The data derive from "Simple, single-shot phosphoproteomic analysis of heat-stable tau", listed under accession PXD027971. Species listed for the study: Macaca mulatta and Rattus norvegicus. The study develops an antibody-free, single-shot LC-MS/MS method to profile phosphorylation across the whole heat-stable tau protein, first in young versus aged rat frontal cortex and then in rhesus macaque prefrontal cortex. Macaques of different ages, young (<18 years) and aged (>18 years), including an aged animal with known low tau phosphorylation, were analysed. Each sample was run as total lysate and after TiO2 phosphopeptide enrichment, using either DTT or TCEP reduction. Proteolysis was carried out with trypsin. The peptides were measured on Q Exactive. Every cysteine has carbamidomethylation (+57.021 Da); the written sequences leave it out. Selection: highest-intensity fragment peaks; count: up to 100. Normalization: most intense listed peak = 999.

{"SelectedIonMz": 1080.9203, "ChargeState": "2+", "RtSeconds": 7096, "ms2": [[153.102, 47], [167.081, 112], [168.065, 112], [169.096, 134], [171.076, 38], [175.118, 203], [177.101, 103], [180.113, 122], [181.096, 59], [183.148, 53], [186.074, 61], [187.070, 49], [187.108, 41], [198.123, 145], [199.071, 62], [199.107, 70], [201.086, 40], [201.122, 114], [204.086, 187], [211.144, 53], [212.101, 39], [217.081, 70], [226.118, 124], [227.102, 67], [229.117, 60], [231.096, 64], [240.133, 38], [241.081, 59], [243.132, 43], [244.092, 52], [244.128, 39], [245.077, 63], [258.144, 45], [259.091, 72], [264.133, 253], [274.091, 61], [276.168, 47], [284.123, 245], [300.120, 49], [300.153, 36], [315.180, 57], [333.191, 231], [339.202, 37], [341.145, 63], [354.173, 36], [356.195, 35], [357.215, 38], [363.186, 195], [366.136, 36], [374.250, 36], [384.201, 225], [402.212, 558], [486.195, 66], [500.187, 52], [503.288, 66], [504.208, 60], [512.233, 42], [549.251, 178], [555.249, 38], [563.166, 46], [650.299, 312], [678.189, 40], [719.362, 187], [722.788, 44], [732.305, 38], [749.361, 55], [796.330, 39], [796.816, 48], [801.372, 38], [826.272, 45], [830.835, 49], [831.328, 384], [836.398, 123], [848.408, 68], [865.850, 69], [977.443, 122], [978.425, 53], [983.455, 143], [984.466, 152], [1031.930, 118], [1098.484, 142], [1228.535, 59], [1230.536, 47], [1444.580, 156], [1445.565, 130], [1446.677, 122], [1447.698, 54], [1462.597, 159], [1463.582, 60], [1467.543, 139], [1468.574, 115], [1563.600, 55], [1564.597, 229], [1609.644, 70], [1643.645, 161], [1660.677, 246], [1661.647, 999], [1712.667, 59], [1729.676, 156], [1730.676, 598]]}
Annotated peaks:
363.186 y3
549.251 y5
650.299 y6
749.361 y7
1467.543 y12
1564.597 y13
1661.647 y14
831.328 y14++
333.191 b3
500.187 b4
258.144 y2-H2O
1643.645 y14-H2O
1730.676 y15-H3PO4
865.850 y15-H3PO4++
315.180 b3-H2O
402.212 b4-H3PO4
177.101 a2
1031.930 precursor-H3PO4++
Best hit: GFKS[Phospho]PPCEDFS[Phospho]VTGESEK - 90%
Modified residues: phosphorylation on S4 and phosphorylation on S11 | Calculated monoisotopic mass: 2159.8160 Da | Precursor error: +4.7 ppm | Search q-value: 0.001 | Residues the ladder does not order: G1-K3, C7-S11, G14-E15, S16-K18